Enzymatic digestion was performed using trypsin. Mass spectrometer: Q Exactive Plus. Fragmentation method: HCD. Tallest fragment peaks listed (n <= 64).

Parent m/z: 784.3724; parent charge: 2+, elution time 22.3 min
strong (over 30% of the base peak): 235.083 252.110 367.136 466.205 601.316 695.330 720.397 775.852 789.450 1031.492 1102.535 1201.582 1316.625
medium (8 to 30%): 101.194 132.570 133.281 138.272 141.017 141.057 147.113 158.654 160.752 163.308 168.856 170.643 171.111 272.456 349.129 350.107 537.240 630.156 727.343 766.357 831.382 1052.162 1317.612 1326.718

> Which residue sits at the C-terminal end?
K = lysine.

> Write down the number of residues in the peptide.
Peptide length = 15 residues.

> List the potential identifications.
  NHDVAASGTNPEVEK (prob. 99%)

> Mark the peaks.
147.113: y1
601.316: y5
1031.492: y10
1102.535: y11
1201.582: y12
1316.625: y13
727.343: y14²⁺
252.110: b2
367.136: b3
466.205: b4
537.240: b5
235.083: b2-NH3
349.129: b3-H2O
350.107: b3-NH3
775.852: prec-NH3²⁺
171.111: int(VA)

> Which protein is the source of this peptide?
Pentacotripeptide-repeat region of PRORP domain-containing protein (AXG93_1712s1160, A0A176VYQ5), residues 112 to 126; number of other genes with the same peptide: 1.

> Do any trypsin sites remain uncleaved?
Missed cleavages: none.

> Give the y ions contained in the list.
y1, y5, y10, y11, y12, y13 and y14.